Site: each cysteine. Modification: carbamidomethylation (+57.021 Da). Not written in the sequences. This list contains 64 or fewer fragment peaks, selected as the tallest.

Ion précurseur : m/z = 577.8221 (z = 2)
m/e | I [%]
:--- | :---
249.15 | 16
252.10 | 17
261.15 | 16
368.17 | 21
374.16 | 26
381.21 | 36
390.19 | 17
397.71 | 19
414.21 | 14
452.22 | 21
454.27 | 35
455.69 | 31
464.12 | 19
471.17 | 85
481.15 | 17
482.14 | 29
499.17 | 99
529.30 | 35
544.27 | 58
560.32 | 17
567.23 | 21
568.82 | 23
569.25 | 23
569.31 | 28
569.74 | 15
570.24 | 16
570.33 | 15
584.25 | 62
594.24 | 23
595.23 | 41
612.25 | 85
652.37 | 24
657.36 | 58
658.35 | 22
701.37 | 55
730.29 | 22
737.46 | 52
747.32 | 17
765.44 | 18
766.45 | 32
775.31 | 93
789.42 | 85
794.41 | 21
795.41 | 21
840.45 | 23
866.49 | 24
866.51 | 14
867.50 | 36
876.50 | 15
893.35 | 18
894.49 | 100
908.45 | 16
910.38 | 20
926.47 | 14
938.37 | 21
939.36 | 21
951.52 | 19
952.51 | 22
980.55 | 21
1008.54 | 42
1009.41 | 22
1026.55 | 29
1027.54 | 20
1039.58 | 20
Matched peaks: {"261.15": "y(3)", "390.19": "y(4)", "701.37": "y(7)", "529.30": "y(10) 2+", "454.27": "b(4)", "652.37": "b(6)", "894.49": "b(8)", "951.52": "b(9)", "1008.54": "b(10)", "840.45": "y(8)-NH3", "1039.58": "y(10)-H2O", "568.82": "precursor-H2O 2+", "569.31": "precursor-NH3 2+", "952.51": "b(9) M+1"}
Proposed peptide: PSIRPTLEGGK (very high, 99%)
Elemental formula: C50H87N15O16 | Calculated mass: 1153.6455 Da | Precursor error: -13.7 ppm | Bond coverage: 7 of 10 | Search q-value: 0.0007 | Observed mass: 1153.630 Da | Residues the ladder does not order: S2-R4, P5-T6

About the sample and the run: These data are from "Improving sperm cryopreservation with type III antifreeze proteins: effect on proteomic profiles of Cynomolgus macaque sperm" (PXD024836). Sample details: organism: Macaca fascicularis; material: sperm. Protease for the digest: trypsin. Acquired on timsTOF Pro.